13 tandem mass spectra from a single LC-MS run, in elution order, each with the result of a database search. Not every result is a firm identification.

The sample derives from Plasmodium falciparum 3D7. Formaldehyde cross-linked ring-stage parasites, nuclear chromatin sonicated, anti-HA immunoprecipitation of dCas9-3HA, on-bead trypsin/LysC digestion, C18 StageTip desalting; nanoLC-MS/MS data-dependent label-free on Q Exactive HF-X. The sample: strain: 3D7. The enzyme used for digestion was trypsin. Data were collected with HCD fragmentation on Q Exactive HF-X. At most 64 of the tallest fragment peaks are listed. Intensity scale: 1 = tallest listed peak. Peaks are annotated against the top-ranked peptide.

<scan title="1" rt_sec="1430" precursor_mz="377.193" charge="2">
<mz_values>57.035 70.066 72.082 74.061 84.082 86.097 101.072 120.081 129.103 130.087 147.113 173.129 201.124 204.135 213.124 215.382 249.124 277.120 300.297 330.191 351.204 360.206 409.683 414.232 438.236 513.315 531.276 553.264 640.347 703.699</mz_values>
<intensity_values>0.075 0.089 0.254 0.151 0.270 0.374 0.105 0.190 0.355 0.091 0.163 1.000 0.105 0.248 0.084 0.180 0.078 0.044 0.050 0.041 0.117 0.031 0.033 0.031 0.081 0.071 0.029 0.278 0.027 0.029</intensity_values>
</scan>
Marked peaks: y1 +K 147.113 | y2 +G 204.135 | y3 +F 351.204 | y4 +S 438.236 | y5 +D 553.264 | b2 +TV 201.124 | y1-H2O 129.103 | y1-NH3 130.087 | a1 74.061 | a2 173.129 | imm. V 72.082 | imm. K-NH3 84.082 | imm. F 120.081
Sequence: TVDSFGK
Reliability: almost certain, 99%
Could also be: -
Monoisotopic mass: 752.3705 Da
Backbone bonds with an ion: 5 of 6
From protein: SAP domain-containing protein, putative (PF3D7_0912500, C0H535)

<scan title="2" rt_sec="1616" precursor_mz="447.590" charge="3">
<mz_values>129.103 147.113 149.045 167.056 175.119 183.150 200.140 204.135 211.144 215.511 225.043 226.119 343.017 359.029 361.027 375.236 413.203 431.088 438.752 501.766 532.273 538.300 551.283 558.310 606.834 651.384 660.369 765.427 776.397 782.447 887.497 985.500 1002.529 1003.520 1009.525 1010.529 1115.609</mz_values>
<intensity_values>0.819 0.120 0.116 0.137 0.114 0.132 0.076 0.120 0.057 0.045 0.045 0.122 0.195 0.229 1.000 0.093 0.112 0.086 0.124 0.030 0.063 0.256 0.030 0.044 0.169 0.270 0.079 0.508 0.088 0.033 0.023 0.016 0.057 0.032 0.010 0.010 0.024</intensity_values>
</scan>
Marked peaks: y1 +K 147.113 | y2 +G 204.135 | y5 +DNV 532.273 | y6 +K 660.369 | y8 +NI 887.497 | y9 +D 1002.529 | y9++ 501.766 | y10 +L 1115.609 | y10++ 558.310 | y11++ +P 606.834 | y1-H2O 129.103 | y9-NH3 985.500 | b5-NH3 551.283
Sequence: KPLDNIKDNVGK
Reliability: highly likely, 90%
Could also be: -
Monoisotopic mass: 1339.7460 Da
Backbone bonds with an ion: 8 of 11
From protein: Merozoite surface protein 1 (MSP1, Q8I0U8)

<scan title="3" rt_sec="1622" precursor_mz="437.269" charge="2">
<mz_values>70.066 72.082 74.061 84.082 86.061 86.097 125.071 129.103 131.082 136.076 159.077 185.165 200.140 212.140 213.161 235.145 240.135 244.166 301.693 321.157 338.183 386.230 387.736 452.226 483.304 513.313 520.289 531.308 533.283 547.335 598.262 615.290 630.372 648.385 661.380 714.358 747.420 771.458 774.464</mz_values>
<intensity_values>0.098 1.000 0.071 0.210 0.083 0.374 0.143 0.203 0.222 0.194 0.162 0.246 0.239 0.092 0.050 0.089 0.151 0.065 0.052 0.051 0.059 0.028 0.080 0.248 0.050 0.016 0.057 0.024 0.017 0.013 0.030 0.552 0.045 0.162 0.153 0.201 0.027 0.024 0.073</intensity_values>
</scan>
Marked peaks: y2 +PK 244.166 | y4 +RF 547.335 | y5 +N 661.380 | y6 +L 774.464 | y6++ 387.736 | b2 +VL 213.161 | b4 +NR 483.304 | b5 +F 630.372 | y1-H2O 129.103 | a2 185.165 | internal LNRF 531.308 | imm. P 70.066 | imm. V 72.082 | imm. K-NH3 84.082 | imm. L/I 86.097
Sequence: VLNRFPK
Reliability: almost certain, 99%
Could also be: -
Monoisotopic mass: 872.5232 Da
Backbone bonds with an ion: 5 of 6
From protein: Dynamin-like protein (PF3D7_1145400, Q8IHR4)

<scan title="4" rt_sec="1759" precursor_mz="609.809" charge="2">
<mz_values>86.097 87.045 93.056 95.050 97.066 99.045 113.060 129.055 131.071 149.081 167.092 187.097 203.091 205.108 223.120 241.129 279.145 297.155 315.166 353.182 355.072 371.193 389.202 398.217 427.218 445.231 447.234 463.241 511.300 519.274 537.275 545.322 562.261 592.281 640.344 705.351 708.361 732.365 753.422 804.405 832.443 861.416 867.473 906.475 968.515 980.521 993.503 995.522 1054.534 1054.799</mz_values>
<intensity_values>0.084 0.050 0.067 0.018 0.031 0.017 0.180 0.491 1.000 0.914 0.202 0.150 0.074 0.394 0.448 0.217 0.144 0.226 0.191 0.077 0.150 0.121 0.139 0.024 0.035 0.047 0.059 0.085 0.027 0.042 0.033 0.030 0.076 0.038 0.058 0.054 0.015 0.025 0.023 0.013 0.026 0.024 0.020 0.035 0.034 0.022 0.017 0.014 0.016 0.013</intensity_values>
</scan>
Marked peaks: y3 +NHK 398.217 | y4 +L 511.300 | y5 +E 640.344 | y6 +I 753.422 | y7 +N 867.473 | y8 +T 968.515 | imm. L/I 86.097
Sequence: SYTNIELNHK
Reliability: highly likely, 90%
Could also be: -
Monoisotopic mass: 1217.6041 Da
Backbone bonds with an ion: 6 of 9
From protein: EF-hand calcium-binding domain-containing protein, putative (PF3D7_1025000, Q8IJF4)

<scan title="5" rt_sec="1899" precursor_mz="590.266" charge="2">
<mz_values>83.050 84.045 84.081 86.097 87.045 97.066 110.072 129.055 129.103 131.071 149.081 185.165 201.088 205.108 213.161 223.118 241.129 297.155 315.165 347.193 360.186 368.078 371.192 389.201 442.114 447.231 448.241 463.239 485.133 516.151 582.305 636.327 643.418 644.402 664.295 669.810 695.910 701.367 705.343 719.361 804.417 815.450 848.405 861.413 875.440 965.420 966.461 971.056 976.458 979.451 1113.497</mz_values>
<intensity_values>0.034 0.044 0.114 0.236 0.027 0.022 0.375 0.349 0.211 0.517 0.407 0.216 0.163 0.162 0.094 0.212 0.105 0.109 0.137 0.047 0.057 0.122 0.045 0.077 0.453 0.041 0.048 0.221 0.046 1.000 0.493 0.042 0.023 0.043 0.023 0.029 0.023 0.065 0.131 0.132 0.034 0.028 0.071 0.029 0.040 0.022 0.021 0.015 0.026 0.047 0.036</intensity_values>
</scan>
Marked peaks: y4 582.305 | y5 +H 719.361 | y5++ 360.186 | y6 +E 848.405 | y7 +M 979.451 | b2 +EA 201.088 | imm. E-H2O 84.045 | imm. H 110.072
Sequence: EAMEHPYFR
Reliability: almost certain, 98%
Could also be: -
Monoisotopic mass: 1178.5179 Da
Backbone bonds with an ion: 4 of 8
From protein: non-specific serine/threonine protein kinase (PF3D7_1108400, Q8IIR9)

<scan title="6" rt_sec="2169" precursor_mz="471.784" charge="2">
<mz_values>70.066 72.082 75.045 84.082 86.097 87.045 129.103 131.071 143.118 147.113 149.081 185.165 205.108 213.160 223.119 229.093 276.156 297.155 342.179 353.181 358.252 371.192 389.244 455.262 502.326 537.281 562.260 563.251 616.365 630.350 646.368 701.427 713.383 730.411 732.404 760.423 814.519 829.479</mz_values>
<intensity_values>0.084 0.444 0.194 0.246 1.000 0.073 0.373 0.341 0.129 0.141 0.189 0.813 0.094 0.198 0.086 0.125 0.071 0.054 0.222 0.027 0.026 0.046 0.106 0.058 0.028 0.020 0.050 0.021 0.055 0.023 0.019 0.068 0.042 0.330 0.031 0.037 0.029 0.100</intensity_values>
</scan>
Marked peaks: y1 +K 147.113 | y2 +E 276.156 | y3 +I 389.244 | y4 +I 502.326 | y5 +N 616.365 | y6 +N 730.411 | y7 +V 829.479 | b2 +LV 213.160 | y1-H2O 129.103 | y6-NH3 713.383 | a2 185.165 | internal NN 229.093 | internal NNI 342.179 | internal NNII 455.262 | imm. V 72.082 | imm. K-NH3 84.082 | imm. L/I 86.097
Sequence: LVNNIIEK
Reliability: almost certain, 99%
Could also be: -
Monoisotopic mass: 941.5546 Da
Backbone bonds with an ion: 7 of 7
From protein: Importin subunit beta, putative (PF3D7_0815200, Q8IAY9)

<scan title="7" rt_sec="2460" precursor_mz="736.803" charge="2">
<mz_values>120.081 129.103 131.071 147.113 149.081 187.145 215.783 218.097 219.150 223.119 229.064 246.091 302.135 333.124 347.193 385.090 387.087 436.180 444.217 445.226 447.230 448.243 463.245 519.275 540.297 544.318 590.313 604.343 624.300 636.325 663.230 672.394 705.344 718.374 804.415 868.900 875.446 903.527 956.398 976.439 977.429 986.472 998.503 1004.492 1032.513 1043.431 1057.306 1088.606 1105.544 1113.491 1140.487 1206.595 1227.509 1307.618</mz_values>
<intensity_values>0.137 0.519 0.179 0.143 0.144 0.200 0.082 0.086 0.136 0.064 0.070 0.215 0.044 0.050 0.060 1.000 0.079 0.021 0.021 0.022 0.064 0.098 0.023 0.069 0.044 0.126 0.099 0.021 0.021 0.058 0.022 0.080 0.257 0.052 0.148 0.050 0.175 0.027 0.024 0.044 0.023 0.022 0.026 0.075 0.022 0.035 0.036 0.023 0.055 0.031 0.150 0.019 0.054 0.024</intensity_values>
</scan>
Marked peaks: y1 +K 147.113 | y8 956.398 | y9 +S 1043.431 | y10 +P 1140.487 | y11 +S 1227.509 | b2 +NM 246.091 | b3 +S 333.124 | y1-H2O 129.103 | b2-NH3 229.064 | a2 218.097
Sequence: NMSPSSMNTNMMK
Reliability: highly likely, 90%
Could also be: -
Monoisotopic mass: 1471.5928 Da
Backbone bonds with an ion: 5 of 12
From protein: Dynamin-like protein (PF3D7_1145400, Q8IHR4)

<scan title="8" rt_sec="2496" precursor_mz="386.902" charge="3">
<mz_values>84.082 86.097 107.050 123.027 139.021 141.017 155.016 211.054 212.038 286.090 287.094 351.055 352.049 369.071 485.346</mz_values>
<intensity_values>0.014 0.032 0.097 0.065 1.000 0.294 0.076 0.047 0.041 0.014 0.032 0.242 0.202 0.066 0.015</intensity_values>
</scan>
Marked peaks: y4 485.346 | imm. K-NH3 84.082 | imm. L/I 86.097
Sequence: NSLVM[+15.9949]IPLKK
Reliability: about even, 60%
Could also be: anything else (about even, 40%)

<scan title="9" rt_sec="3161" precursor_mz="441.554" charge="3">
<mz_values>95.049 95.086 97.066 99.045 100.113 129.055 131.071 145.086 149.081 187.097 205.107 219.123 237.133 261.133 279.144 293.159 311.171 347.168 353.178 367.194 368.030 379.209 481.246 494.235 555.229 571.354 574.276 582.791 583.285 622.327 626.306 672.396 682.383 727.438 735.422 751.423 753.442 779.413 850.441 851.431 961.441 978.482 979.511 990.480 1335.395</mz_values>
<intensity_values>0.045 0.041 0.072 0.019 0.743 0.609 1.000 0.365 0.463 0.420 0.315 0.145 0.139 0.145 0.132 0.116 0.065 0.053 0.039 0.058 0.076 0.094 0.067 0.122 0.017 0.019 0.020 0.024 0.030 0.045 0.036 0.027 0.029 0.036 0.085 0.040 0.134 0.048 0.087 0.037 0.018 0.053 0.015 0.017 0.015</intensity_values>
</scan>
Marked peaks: y3 +FGR 379.209 | y4 +D 494.235 | y5 +K 622.327 | y6 +L 735.422 | y7 +D 850.441 | y8 +Q 978.482 | y9++ +W 582.791 | y10++ +S 626.306 | y8-NH3++ 481.246 | y9-NH3++ 574.276
Sequence: ASWQDLKDFGR
Reliability: highly likely, 90%
Could also be: -
Monoisotopic mass: 1321.6415 Da
Backbone bonds with an ion: 8 of 10
From protein: RNA-binding protein, putative (PF3D7_1004400, Q8IJZ3)

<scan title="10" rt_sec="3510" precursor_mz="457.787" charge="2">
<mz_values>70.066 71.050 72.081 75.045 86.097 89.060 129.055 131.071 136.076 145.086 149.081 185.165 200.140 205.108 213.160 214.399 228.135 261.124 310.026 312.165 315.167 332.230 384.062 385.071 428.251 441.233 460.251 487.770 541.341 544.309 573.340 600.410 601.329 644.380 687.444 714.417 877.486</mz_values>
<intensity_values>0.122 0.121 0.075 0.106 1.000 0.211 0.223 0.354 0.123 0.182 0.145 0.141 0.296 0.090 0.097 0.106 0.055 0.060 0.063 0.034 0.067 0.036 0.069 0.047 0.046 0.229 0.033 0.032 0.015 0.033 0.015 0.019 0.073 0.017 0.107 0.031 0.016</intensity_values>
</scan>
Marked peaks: y5 600.410 | y6 +S 687.444 | b2 +NI 228.135 | b3 +S 315.167 | b4 +L 428.251 | a2 200.140 | imm. L/I 86.097
Sequence: NISLNLLK
Reliability: more likely than not, 80%
Could also be: anything else (less likely, 20%)

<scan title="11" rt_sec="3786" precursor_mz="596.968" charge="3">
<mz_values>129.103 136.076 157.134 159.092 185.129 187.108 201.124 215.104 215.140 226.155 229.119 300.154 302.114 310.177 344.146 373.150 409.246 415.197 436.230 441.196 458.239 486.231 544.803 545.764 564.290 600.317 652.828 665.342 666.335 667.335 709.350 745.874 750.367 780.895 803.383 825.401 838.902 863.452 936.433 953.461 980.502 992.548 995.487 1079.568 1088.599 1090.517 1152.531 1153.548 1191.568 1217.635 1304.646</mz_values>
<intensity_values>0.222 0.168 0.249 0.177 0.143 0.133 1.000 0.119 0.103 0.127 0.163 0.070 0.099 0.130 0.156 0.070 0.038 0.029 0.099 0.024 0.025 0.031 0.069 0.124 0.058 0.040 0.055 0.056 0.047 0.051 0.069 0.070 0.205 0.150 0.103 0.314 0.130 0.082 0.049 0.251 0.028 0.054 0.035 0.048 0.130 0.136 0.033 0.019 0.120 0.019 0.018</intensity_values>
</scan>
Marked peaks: y2 +YK 310.177 | y3 +V 409.246 | y6 +PED 750.367 | y7 +L 863.452 | y9 +PK 1088.599 | y9++ 544.803 | y10 +E 1217.635 | y13++ +DVE 780.895 | b2 +DL 229.119 | b3 +D 344.146 | y1-H2O 129.103 | y10-H2O++ 600.317 | a2 201.124 | internal DV-CO 187.108 | internal DV 215.104 | internal PK 226.155 | internal PEDV 441.196 | imm. Y 136.076
Sequence: DLDVEEPKLPEDVYK
Reliability: almost certain, 99%
Could also be: -
Monoisotopic mass: 1787.8829 Da
Backbone bonds with an ion: 8 of 14
From protein: 26S proteasome regulatory subunit RPN1, putative (PF3D7_0205900, O96153)

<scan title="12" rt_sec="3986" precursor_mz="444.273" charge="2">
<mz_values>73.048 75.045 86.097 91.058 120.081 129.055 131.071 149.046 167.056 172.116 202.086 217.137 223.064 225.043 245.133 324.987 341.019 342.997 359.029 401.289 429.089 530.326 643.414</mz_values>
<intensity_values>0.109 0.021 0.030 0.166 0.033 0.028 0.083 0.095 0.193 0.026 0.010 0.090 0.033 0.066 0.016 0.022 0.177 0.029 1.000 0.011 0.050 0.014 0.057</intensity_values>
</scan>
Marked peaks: y3 +ILR 401.289 | y4 +E 530.326 | y5 +L 643.414 | b2 +MI 245.133 | a2 217.137 | imm. L/I 86.097
Sequence: MILEILR
Reliability: highly likely, 90%
Could also be: -
Monoisotopic mass: 886.5310 Da
Backbone bonds with an ion: 3 of 6

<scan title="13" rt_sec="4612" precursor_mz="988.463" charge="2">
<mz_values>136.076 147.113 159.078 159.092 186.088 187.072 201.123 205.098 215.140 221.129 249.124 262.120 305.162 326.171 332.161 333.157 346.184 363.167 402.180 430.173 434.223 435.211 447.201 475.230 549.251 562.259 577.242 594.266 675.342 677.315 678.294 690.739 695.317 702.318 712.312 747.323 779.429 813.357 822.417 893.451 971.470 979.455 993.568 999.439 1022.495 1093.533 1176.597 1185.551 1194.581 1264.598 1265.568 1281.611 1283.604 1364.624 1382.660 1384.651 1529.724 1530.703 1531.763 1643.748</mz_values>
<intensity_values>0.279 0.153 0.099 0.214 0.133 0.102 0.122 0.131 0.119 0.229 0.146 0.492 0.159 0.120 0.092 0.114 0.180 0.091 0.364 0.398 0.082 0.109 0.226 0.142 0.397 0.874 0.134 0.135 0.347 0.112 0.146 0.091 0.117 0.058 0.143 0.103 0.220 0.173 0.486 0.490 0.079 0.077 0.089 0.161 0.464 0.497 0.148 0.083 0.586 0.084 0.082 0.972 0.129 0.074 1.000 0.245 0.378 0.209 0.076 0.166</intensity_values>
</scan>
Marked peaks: y3 +NGR 346.184 | y4 +E 475.230 | y5 +S 562.259 | y6 +I 675.342 | y7 +F 822.417 | y8 +A 893.451 | y9 +E 1022.495 | y10 +A 1093.533 | y11 +T 1194.581 | y12 +S 1281.611 | y13 +T 1382.660 | y14 +F 1529.724 | b2 +FG 205.098 | b3 +G 262.120 | b4 +A 333.157 | b5 +N 447.201 | b6 +F 594.266 | b7 +T 695.317 | b5-NH3 430.173 | b6-NH3 577.242 | b7-NH3 678.294 | a4 305.162 | parent-H2O++ 979.455 | internal AN 186.088 | internal IS 201.123 | internal FT-CO 221.129 | internal FT 249.124 | internal NFT 363.167
Sequence: FGGANFTSTAEAFISENGR
Reliability: almost certain, 99%
Could also be: -
Monoisotopic mass: 1974.9072 Da
Backbone bonds with an ion: 15 of 18
From protein: Proline--tRNA ligase (proRS, Q8I5R7)